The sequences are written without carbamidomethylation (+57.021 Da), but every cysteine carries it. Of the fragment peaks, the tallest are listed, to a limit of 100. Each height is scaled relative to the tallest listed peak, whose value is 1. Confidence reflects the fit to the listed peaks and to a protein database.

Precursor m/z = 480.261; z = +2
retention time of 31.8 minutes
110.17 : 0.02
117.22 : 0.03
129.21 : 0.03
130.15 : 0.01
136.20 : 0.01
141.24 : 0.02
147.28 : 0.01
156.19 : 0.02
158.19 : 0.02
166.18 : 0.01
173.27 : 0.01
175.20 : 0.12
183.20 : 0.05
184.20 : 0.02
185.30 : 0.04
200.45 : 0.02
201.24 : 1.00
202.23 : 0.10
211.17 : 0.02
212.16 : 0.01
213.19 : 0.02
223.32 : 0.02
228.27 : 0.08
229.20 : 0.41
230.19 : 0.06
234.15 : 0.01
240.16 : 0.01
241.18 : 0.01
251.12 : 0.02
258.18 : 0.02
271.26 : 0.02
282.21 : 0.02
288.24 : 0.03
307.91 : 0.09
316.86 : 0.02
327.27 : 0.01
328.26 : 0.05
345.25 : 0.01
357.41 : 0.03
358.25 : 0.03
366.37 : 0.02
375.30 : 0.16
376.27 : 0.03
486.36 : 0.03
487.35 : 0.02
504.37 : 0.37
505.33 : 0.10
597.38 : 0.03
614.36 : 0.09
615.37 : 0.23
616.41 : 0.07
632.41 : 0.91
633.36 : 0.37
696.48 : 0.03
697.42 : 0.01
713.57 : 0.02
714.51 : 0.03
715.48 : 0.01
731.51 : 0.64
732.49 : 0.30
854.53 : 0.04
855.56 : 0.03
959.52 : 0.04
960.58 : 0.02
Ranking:
- DLVQESLR (confidence 99%)
Modifications: none
Formula: C40H70N12O15
Intensity explained: 84%
Organism: Homo sapiens
Neutral mass: 958.507 Da
Stretches of unproven order: D1-L2
Ions assigned: 175.20 is y1 +R, 288.24 is y2 +L, 375.30 is y3 +S, 504.37 is y4 +E, 632.41 is y5 +Q, 316.86 is y5²⁺, 731.51 is y6 +V, 366.37 is y6²⁺, 229.20 is b2 +DL, 328.26 is b3 +V, 158.19 is y1-NH3, 271.26 is y2-NH3, 486.36 is y4-H2O, 614.36 is y5-H2O, 615.37 is y5-NH3, 307.91 is y5-H2O²⁺, 714.51 is y6-NH3, 211.17 is b2-H2O, 201.24 is a2, 376.27 is y3 isotope, 505.33 is y4 isotope, 616.41 is y5-NH3 isotope, 633.36 is y5 isotope, 715.48 is y6-NH3 isotope, 732.49 is y6 isotope

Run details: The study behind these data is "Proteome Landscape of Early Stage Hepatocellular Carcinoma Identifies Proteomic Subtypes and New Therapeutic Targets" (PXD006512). The biological material was derived from Homo sapiens. Peptides were produced with trypsin as the protease. Acquisition details: instrument Orbitrap Fusion, fragmentation HCD. Low-resolution MS/MS; allow 0.5 m/z on fragment masses.